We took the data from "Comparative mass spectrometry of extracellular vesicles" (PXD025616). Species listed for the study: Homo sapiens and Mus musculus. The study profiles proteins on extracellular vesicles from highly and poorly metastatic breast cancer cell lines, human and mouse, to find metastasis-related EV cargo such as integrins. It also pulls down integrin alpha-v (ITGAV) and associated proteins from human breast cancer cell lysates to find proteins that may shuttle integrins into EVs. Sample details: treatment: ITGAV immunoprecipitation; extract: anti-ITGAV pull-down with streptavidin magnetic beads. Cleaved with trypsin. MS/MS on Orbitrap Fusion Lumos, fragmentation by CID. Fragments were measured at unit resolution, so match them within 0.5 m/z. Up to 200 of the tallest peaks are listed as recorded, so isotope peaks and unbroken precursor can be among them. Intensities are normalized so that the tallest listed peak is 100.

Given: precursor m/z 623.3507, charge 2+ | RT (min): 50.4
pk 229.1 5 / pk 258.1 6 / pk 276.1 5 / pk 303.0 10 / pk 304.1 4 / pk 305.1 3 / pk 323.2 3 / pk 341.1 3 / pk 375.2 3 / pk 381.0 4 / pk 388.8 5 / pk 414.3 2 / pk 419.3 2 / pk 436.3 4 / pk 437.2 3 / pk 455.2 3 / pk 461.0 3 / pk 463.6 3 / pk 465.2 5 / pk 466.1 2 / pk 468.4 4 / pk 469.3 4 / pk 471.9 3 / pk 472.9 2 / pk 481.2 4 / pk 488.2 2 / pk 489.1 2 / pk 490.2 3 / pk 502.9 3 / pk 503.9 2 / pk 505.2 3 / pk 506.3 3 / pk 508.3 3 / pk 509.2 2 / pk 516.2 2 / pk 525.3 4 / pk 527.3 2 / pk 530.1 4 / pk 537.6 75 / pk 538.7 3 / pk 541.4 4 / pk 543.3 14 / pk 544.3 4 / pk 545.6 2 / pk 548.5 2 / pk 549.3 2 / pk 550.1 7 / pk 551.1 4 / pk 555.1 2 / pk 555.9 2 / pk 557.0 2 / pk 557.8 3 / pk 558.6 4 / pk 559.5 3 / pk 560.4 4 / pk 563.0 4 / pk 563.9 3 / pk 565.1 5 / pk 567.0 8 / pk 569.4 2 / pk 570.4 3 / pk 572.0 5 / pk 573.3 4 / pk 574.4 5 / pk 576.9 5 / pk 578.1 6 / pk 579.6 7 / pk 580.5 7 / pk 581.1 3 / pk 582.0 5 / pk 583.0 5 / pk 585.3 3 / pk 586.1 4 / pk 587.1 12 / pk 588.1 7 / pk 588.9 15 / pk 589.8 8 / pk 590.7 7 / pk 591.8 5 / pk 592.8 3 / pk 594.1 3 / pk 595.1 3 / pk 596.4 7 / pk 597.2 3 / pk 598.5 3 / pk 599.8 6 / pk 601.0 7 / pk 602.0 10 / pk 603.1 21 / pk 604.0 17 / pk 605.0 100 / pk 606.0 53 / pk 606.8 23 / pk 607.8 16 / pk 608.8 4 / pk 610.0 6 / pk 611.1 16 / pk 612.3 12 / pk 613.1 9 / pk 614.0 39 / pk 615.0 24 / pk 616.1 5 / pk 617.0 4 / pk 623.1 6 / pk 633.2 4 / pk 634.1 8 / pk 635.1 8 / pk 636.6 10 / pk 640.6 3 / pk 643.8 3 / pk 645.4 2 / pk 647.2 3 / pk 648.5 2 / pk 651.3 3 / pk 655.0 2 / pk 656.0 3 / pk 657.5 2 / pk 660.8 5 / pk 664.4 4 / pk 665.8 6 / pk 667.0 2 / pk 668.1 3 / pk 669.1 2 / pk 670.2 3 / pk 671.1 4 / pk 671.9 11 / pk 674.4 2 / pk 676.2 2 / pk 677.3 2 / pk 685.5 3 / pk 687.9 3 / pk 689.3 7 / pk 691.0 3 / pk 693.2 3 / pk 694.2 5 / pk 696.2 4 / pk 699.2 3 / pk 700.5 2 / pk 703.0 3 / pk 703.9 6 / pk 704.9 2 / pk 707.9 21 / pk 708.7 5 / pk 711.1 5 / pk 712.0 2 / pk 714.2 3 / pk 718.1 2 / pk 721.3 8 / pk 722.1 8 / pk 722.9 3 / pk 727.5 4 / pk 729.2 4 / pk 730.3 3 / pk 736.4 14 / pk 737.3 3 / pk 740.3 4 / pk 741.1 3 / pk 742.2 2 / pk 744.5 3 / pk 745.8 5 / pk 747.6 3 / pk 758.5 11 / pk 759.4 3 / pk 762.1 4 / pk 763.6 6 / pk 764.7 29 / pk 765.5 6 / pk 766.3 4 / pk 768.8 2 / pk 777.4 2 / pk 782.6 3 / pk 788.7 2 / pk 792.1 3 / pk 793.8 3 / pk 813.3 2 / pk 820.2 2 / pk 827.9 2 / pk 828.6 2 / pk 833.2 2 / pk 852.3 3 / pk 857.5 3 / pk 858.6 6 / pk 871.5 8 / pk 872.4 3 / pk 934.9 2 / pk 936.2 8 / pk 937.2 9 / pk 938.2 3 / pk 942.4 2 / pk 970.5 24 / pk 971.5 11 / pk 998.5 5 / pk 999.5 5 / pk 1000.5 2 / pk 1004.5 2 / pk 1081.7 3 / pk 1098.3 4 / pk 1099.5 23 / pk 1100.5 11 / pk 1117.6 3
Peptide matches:
  [Acetyl]-AQFVRNLVEK	0.90
Formula: C56H92N16O16 | Monoisotopic mass: 1244.6877 Da | Precursor error: -0.7 ppm | Backbone bonds with an ion: 5 of 9 | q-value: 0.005 | Protein's organism: Homo sapiens
Interpreted peaks: 276.1 [y2]; 375.2 [y3]; 758.5 [y6]; 567.0 [y9^2]; 871.5 [b7]; 970.5 [b8]; 1099.5 [b9]; 614.0 [parent-H2O^2]; 759.4 [y6+i]; 872.4 [b7+i]; 971.5 [b8+i]; 1100.5 [b9+i]